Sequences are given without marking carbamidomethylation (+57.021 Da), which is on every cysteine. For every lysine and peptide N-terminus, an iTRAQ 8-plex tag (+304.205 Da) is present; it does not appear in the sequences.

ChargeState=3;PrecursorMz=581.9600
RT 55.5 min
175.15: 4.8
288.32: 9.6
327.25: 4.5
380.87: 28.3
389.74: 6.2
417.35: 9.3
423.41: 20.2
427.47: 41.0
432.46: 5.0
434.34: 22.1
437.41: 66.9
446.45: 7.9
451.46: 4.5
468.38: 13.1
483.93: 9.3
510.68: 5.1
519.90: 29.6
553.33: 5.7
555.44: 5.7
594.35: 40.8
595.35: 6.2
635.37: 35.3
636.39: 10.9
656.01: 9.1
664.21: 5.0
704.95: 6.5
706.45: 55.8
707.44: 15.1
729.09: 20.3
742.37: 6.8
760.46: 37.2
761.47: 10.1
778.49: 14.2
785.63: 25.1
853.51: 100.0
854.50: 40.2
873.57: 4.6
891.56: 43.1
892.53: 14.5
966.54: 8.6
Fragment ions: 175.15: y1+ +R | 288.32: y2+ +I | 417.35: y3+ +E | 635.37: y4+ +W(diox) | 706.45: y5+ +A | 853.51: y6+ +F | 427.47: y6++ | 966.54: y7+ +I | 483.93: y7++ | 656.01: y10++ +CPS | 434.34: b1+ +E | 594.35: b2+ +C | 778.49: b4+ +PS | 389.74: b4++ | 891.56: b5+ +I | 446.45: b5++ | 519.90: b6++ +F | 555.44: b7++ +A | 729.09: b9++ +W(diox)E | 785.63: b10++ +I | 760.46: b4-H2O+ | 873.57: b5-H2O+ | 437.41: b5-H2O++ | 595.35: b2+ isotope | 636.39: y4+ isotope | 707.44: y5+ isotope | 761.47: b4-H2O+ isotope | 854.50: y6+ isotope | 892.53: b5+ isotope
Interpretation: ECPSIFAW(diox)EIR
How sure: 90%
Close rivals: none found
PTMs: dioxidation on W8
Chemical formula: C71[13C]7H118N19[15N]O23S
Intensity explained: 87%
Bonds covered: 9 of 10
From protein: Paired box protein Pax-6 (Pax6, P63016)
Position in protein: 93-103
Measured neutral mass: 1742.858 Da
Order not fixed by the main ion series: P3-S4

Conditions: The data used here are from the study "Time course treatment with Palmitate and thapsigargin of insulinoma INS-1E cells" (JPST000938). The biological source of the sample is Rattus rattus. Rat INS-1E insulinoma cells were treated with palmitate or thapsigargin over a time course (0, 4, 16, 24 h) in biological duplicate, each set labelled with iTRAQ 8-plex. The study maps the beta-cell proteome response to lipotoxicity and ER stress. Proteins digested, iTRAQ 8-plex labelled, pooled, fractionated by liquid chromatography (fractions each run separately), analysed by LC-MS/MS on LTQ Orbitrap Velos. Recorded for this sample: material: INS-1E insulinoma cells; strain: INS-1E. Protein digestion was performed with trypsin. Recorded with CID fragmentation (instrument: LTQ Orbitrap Velos). Fragment tolerance: 0.5 m/z.